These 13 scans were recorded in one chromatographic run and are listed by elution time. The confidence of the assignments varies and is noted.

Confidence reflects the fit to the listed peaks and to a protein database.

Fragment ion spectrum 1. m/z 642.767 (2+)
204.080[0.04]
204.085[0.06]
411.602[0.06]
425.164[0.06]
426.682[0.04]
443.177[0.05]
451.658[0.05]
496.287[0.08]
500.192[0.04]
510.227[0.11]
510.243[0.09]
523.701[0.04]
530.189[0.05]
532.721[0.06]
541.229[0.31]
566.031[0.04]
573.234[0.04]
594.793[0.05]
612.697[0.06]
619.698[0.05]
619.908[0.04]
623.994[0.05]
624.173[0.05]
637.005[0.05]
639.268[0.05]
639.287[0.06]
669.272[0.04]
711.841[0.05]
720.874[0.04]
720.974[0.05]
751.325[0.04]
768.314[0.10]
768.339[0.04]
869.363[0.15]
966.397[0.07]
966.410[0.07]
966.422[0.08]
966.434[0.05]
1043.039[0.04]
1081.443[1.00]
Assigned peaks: none made
Leading candidate: no reliable match

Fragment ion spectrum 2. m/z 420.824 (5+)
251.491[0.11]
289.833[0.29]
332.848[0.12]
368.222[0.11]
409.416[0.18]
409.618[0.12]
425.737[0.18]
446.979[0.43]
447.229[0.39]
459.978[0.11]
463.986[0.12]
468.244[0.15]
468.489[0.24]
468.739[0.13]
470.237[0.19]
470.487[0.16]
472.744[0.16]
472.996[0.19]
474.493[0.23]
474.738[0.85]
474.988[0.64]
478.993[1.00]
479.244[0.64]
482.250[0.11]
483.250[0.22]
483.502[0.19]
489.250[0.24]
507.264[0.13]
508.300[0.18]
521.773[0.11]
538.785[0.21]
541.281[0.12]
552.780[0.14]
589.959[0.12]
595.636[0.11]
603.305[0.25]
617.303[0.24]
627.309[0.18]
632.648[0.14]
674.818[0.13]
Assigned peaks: [(251.491, "y6+++"), (289.833, "y7+++ +D"), (332.848, "y8+++ +E"), (409.416, "y17^5"), (552.780, "b10++"), (617.303, "b11++ +E"), (674.818, "b12++ +D"), (508.300, "y4-NH3"), (368.222, "y6-NH3++"), (425.737, "y7-NH3++"), (409.618, "y17^5 isotope")]
Leading candidate: GLQYRGRGSEEDRAPRPR 0.60; alternatively another sequence or form 0.40

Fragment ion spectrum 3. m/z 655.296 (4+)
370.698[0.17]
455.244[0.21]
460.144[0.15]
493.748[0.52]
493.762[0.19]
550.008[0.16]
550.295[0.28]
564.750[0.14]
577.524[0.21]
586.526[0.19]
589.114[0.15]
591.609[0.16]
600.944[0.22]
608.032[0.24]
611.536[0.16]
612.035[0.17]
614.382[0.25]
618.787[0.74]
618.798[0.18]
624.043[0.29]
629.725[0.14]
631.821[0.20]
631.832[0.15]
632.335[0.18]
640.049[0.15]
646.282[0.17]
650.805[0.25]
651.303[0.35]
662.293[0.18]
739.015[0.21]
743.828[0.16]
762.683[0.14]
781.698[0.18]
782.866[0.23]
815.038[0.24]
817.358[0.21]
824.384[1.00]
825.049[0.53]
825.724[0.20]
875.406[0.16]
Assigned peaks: none made
Leading candidate: no reliable match

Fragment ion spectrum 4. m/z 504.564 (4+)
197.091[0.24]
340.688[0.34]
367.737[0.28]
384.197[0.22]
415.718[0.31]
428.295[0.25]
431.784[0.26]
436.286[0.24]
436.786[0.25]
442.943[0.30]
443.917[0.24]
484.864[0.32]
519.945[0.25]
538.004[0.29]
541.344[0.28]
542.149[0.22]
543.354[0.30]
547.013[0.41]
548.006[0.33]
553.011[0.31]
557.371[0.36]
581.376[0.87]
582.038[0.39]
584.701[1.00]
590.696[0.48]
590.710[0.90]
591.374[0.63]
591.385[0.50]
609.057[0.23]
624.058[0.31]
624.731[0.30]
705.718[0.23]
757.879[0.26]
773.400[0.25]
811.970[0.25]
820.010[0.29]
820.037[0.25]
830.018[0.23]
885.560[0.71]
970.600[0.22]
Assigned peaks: none made
Leading candidate: not identified

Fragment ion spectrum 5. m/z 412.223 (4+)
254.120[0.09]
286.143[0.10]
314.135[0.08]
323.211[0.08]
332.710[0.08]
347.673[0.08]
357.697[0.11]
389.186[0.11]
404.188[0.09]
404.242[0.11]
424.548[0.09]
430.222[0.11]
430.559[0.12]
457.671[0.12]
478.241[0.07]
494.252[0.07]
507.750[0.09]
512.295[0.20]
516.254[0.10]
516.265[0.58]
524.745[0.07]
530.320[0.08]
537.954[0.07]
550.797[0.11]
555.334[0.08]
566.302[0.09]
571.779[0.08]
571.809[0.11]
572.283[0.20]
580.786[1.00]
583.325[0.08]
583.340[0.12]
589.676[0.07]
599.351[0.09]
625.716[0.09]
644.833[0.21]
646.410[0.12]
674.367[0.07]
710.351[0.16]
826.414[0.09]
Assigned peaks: [(357.697, "y6++"), (516.265, "y9++ +STE"), (580.786, "y10++ +E"), (644.833, "y11++ +K"), (430.222, "y11+++"), (710.351, "y12++ +M"), (512.295, "y4-NH3"), (583.325, "y5-NH3"), (826.414, "y7-NH3"), (507.750, "y9-NH3++"), (571.779, "y10-H2O++"), (389.186, "internal MKE"), (430.559, "y11+++ isotope")]
Leading candidate: LLMKESTENAPRTR 0.90
Formula: C68H120N22O23S
Explained intensity: 54%

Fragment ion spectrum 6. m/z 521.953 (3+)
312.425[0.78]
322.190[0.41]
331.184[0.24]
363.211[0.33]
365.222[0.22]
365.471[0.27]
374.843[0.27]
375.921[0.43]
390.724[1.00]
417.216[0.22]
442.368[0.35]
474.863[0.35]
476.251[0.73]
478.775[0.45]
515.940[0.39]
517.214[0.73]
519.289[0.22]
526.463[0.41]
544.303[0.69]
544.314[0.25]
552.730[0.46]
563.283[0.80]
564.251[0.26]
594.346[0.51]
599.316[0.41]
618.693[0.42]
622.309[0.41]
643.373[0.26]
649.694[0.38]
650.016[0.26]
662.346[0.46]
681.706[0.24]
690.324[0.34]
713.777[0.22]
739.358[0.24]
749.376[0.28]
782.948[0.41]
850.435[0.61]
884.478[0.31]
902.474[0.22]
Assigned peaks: [(476.251, "y4"), (563.283, "y5 +S"), (662.346, "y6 +V"), (749.376, "y7 +S"), (850.435, "y8 +T"), (544.314, "b5"), (643.373, "b6 +V"), (322.190, "b6++"), (884.478, "b9-H2O"), (515.940, "parent-H2O+++")]
Leading candidate: SKLTNVATSVSNKSQ 0.98
Formula: C64H114N20O25
Explained intensity: 28%

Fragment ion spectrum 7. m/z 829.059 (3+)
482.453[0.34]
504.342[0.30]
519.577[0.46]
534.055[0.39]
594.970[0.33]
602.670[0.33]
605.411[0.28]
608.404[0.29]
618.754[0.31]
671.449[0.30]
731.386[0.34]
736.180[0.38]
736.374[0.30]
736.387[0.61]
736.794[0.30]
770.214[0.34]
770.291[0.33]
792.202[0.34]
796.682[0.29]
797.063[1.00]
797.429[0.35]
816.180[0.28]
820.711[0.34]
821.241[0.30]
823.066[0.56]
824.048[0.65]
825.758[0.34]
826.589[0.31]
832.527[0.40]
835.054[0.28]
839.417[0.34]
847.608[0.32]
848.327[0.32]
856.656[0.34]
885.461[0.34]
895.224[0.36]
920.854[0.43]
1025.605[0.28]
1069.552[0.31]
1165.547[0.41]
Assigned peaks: none made
Leading candidate: unknown

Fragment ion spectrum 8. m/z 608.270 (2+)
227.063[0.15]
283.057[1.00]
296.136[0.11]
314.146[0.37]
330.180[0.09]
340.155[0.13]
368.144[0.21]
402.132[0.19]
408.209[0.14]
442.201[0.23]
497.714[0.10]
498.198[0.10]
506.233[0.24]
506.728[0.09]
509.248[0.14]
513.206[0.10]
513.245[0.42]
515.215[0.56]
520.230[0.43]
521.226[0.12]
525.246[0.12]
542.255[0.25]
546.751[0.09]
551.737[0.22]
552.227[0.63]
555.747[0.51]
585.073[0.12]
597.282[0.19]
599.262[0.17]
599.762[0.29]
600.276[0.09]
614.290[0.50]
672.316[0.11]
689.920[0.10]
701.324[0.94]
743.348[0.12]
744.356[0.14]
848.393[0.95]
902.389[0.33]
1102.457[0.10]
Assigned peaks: none made
Leading candidate: unassigned

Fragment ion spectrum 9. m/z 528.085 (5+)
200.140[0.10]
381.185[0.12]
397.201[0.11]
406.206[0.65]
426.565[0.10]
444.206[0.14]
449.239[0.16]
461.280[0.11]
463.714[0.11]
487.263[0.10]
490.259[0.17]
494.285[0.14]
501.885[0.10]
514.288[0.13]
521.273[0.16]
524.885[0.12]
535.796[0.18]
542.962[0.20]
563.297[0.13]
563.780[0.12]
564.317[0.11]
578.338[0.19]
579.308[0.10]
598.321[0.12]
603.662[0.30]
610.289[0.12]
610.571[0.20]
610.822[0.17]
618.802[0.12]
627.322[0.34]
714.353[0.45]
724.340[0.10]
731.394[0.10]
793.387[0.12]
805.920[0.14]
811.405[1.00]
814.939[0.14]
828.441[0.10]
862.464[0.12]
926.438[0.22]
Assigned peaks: [(490.259, "y4"), (627.322, "y5 +H"), (714.353, "y6 +S"), (811.405, "y7 +P"), (406.206, "y7++"), (926.438, "y8 +D"), (463.714, "y8++"), (563.780, "y10++ +SL"), (200.140, "b2 +KA"), (514.288, "b10++"), (578.338, "b11++ +K"), (610.289, "y5-NH3"), (793.387, "y7-H2O"), (397.201, "y7-H2O++"), (618.802, "y11-H2O++"), (449.239, "b9-NH3++"), (444.206, "internal QSLD"), (494.285, "internal SHRI")]
Leading candidate: KAPSGRMSVLKNLQSLDPSHRISD 0.90
Formula: C111H190N36O36S
Explained intensity: 59%

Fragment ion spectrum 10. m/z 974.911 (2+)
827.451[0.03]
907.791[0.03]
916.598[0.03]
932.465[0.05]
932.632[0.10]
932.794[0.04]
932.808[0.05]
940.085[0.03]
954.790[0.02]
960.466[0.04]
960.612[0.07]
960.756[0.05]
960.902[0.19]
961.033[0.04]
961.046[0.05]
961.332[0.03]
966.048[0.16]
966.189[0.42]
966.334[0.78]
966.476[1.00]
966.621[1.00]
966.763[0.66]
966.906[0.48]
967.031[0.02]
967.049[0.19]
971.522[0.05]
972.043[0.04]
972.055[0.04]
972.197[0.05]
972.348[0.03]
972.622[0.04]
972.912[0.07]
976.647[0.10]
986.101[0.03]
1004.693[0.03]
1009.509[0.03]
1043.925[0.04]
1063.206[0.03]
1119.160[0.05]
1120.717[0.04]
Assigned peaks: none made
Leading candidate: unidentified

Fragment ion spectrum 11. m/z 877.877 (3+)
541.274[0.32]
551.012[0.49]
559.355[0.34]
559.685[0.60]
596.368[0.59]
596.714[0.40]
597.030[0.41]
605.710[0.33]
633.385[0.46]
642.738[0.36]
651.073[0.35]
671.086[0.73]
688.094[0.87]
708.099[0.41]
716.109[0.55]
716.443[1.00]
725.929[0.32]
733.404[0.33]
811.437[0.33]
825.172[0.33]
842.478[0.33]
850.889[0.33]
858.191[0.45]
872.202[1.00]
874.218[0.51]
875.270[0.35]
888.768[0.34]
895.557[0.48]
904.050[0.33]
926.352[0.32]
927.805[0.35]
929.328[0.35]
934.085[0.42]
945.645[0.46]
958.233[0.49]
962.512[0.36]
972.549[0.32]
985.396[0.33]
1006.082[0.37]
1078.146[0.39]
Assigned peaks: none made
Leading candidate: not identified

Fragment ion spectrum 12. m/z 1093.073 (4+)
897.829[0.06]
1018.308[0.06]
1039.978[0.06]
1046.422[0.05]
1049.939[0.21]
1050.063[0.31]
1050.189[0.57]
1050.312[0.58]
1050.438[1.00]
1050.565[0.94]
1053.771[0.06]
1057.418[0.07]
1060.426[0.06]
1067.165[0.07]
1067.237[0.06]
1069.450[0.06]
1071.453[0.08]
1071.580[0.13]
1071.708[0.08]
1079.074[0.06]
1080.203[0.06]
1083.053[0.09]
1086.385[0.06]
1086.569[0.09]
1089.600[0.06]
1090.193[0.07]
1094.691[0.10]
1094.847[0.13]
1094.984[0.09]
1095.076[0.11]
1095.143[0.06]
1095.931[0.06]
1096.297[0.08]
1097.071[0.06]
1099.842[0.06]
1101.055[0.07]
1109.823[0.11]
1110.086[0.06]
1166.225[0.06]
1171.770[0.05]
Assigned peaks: none made
Leading candidate: unidentified

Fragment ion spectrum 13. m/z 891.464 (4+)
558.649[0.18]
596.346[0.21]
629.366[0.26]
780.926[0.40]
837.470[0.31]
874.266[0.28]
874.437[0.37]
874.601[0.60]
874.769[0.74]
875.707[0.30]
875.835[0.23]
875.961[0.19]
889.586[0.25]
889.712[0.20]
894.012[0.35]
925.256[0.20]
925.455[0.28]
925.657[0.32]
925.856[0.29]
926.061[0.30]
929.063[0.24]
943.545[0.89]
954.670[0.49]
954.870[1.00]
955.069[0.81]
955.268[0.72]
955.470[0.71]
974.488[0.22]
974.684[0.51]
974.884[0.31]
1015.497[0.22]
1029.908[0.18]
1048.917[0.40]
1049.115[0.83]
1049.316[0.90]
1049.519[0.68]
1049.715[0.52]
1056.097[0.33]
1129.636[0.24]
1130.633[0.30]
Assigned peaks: none made
Leading candidate: unknown

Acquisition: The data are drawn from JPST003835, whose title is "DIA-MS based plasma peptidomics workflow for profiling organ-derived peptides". The sample comes from Mus musculus. Experimental condition: material: hippocampus; extract: endogenous peptide extract. Protease: none. Source instrument: timsTOF HT.